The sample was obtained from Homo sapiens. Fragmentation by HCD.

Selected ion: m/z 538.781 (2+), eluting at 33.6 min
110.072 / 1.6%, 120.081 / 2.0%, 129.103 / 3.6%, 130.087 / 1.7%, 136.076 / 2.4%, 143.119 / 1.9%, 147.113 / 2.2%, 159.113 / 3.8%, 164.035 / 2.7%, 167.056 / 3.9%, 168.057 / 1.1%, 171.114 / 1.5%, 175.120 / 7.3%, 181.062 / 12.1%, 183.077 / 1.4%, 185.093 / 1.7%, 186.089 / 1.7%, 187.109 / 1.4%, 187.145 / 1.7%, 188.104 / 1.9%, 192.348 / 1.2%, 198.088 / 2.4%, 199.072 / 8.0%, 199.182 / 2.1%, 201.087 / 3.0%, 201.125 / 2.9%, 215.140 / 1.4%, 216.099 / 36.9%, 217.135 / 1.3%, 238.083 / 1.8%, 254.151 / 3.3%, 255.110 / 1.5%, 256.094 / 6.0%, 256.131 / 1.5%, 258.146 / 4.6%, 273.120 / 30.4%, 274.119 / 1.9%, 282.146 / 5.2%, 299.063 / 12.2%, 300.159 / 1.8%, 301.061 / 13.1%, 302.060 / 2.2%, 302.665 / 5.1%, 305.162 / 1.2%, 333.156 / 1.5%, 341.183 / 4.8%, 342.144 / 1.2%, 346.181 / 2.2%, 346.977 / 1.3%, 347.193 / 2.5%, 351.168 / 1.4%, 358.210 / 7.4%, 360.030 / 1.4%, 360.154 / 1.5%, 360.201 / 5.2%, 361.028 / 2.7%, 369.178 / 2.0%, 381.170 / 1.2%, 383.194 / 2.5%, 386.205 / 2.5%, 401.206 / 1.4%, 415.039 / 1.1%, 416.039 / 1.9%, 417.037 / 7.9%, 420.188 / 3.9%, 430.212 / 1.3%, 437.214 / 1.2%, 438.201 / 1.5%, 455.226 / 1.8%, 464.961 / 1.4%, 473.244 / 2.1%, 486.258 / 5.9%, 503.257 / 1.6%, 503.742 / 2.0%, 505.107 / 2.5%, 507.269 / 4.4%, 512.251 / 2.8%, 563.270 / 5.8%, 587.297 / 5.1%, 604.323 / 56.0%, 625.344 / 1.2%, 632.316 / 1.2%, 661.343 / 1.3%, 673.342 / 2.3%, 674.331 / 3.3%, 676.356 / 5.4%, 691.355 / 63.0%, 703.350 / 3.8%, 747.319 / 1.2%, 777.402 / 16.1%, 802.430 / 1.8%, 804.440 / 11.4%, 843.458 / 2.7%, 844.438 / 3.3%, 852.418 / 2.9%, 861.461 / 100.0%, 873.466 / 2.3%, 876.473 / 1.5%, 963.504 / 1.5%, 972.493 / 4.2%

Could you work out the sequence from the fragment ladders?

Charge 2+ and m/z 538.781 put the neutral mass of the precursor at 1075.547 Da.

y ladder, starting at 19.018 for water plus a proton, read from the C-terminus:
y1 175.120: +156.102 = R
y3 360.201: +185.081 = tentatively A + N, or G + Q, order unknown
y4 507.269: +147.068 = F
y5 604.323: +97.054 = P
y6 691.355: +87.032 = S
y7 804.440: +113.085 = L/I
y8 861.461: +57.021 = G
Spacing between the final y ion and MH+: 215.09 = tentatively N + T, or Q + S, order unknown

b ions in order from the N-terminus, measured from a proton (1.007):
b2 216.099: +215.092 = tentatively N + T, or Q + S, order unknown
b3 273.120: +57.021 = G
b4 386.205: +113.085 = L/I

The steps fix (215.092 Da)GLSPF(185.081 Da)R, where a mass stands for residues that they leave open. L = Leu or Ile.

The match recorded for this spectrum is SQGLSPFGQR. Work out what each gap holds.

Gap 215.092 -> SQ (215.091)
Gap 185.081 -> GQ (185.080)
Calculated mass 1075.541 Da; observed 1075.547 Da.

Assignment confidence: 99%
What each peak is:
* 175.12 = y1
* 360.20 = y3
* 507.27 = y4
* 604.32 = y5
* 302.67 = y5^2+
* 691.36 = y6
* 346.18 = y6^2+
* 804.44 = y7
* 861.46 = y8
* 216.10 = b2
* 273.12 = b3
* 386.21 = b4
* 587.30 = y5-NH3
* 673.34 = y6-H2O
* 674.33 = y6-NH3
* 843.46 = y8-H2O
* 844.44 = y8-NH3
* 972.49 = y9-NH3
* 486.26 = y9-H2O^2+
* 198.09 = b2-H2O
* 199.07 = b2-NH3
* 255.11 = b3-H2O
* 256.09 = b3-NH3
* 369.18 = b4-NH3
* 455.23 = b5-H2O
* 188.10 = a2
* 358.21 = a4
* 143.12 = int. GL-CO
* 171.11 = int. GL
* 185.09 = int. SP
* 186.09 = int. QG
* 201.13 = int. LS
* 258.15 = int. GLS
* 333.16 = int. FGQ
* 430.21 = int. PFGQ
* 120.08 = immonium F